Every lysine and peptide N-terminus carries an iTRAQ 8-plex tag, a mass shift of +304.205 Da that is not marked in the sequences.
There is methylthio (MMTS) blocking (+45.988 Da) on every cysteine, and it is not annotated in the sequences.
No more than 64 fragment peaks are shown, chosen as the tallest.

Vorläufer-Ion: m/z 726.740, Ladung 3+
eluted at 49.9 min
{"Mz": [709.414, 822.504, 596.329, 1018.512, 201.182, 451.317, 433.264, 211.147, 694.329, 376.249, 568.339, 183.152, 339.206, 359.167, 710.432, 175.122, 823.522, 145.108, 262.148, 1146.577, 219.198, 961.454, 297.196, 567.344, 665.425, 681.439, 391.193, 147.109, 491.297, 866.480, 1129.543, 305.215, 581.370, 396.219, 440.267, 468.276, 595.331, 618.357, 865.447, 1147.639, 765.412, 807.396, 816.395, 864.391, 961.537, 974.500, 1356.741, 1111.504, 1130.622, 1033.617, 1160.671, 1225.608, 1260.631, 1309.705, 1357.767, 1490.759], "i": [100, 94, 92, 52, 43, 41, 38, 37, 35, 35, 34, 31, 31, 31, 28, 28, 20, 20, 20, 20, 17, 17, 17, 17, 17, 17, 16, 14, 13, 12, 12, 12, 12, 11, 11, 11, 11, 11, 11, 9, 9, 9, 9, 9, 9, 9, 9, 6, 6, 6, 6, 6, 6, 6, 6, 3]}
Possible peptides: {"AGYIIPLQGPGLTTTESR": "99%"}
Mods: only the fixed ones | Formula: C90[13C]7H160N25[15N]O30 | Monoisotopic mass: 2177.1999 Da | Intensity explained: 48% | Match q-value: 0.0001 | Taxon: Homo sapiens | Order taken from the database: P6-L7, G9-L12
Assignments: y1 (175.122), y2 (262.148), y3 (391.193), y6 (694.329), y10 (1018.512), y11 (1146.577), b1 (376.249), b2 (433.264), b3 (596.329), b4 (709.414), b5 (822.504), y11-NH3 (1129.543), a3 (568.339)

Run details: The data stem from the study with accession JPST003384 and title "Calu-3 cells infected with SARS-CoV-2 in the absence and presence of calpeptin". Sample from Homo sapiens. Experimental condition: strain: Calu-3; material: cells. The protease used was trypsin. Data acquired on TripleTOF 5600.